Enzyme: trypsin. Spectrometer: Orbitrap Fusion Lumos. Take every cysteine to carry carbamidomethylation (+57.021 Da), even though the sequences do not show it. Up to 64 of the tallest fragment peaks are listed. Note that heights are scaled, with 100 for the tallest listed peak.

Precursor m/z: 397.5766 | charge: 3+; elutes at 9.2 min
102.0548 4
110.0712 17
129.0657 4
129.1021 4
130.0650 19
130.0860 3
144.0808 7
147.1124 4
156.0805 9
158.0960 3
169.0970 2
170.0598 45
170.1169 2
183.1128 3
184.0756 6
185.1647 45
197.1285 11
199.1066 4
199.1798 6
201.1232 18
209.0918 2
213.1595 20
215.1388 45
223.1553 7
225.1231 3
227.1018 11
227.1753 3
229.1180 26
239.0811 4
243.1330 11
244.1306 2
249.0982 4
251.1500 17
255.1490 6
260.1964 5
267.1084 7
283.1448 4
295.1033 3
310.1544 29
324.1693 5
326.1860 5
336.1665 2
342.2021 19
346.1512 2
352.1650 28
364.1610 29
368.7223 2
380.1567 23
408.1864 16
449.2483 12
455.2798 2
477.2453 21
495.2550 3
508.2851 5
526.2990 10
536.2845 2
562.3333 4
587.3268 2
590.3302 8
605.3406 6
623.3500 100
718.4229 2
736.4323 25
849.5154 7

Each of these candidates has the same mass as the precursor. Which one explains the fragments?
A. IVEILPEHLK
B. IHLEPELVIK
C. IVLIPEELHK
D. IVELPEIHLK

A

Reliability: firm, 99%
Fragment ions:
- 623.3500: y5+
- 185.1647: a2+
- 364.1610: internal-PEH
- 736.4323: y6+
- 477.2453: internal-LPEH
- 213.1595: b2+
- 342.2021: b3+
- 110.0712: immonium H
- 526.2990: y4+
- 849.5154: y7+
- 605.3406: y5-H2O+
- 260.1964: y2+
- 508.2851: y4-H2O+
- 129.1021: y1-H2O+
- 102.0548: immonium E
- 147.1124: y1+
- 130.0860: y1-NH3+
- 346.1512: internal-PEH-H2O
- 368.7223: y6++
- 718.4229: y6-H2O+
- 455.2798: b4+